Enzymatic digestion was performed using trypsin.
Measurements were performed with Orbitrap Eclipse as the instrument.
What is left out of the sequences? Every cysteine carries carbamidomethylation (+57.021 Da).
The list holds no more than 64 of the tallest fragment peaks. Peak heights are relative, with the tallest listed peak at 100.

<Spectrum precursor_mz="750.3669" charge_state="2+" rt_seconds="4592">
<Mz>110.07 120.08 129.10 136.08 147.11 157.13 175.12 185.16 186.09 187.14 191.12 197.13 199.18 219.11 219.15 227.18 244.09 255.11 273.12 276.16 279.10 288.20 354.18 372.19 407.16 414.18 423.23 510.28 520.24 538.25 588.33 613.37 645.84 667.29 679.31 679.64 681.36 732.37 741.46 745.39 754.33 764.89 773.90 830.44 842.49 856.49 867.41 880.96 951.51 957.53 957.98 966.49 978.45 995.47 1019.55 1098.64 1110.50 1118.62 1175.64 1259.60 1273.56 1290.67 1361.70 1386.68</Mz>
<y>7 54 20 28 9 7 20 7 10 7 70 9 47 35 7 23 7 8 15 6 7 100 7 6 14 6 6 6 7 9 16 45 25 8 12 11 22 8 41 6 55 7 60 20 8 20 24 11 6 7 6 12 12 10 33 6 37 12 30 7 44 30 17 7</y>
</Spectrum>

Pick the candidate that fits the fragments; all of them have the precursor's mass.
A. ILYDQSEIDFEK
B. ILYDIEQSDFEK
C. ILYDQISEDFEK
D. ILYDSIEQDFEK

The peptide is ILYDQISEDFEK (C). b and y ions matched in the spectrum: 9 for A, 8 for B, 11 for C and 8 for D.

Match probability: 0.99
Matched peaks:
mz,ion
120.08,imm F
129.10,y1-H2O
136.08,imm Y
147.11,y1
199.18,a2
227.18,b2
276.16,y2
407.16,int. YDQ
423.23,y3
520.24,y4-H2O
538.25,y4
667.29,y5
754.33,y6
867.41,y7
995.47,y8
1110.50,y9
1273.56,y10